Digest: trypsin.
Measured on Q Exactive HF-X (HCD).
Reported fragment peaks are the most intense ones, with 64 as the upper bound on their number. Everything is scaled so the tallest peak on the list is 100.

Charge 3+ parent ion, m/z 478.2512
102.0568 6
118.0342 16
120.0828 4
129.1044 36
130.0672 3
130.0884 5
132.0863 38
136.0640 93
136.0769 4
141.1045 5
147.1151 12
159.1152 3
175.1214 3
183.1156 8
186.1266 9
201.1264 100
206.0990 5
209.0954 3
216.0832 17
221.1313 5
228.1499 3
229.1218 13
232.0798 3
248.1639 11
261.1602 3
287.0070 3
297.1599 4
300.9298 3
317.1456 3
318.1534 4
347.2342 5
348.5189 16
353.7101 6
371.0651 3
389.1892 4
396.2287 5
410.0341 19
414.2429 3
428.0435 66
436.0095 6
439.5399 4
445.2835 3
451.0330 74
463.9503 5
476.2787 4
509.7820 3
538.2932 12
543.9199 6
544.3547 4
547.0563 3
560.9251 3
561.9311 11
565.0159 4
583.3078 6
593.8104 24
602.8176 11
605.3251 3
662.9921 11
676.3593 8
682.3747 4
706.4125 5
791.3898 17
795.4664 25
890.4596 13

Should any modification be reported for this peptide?
Nope.

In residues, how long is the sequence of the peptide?
A total of 13 residues.

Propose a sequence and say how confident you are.
DLEGKVDAEEVTK - 99%

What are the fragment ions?
102.0568 imm E
129.1044 y1-H2O
130.0884 y1-NH3
147.1151 y1
201.1264 a2
229.1218 b2
248.1639 y2
347.2342 y3
414.2429 EGKV internal
476.2787 y4
509.7820 y9 2+
538.2932 y10 2+
593.8104 y11-H2O 2+
602.8176 y11 2+
605.3251 y5
676.3593 y6
791.3898 y7
890.4596 y8

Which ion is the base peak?
m/z 201.1264 is a2: the first 2 residues (DL), charge 1+, minus CO.

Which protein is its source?
Chaperone protein DnaK (dnaK, A0A1D2KP24, Brochothrix thermosphacta), residues 522 to 534.

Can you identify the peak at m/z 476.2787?
m/z 476.2787: y4, the last 4 residues (EVTK), charge 1+.

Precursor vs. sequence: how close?
theoretical_mz=478.2437; error=+15.7 ppm.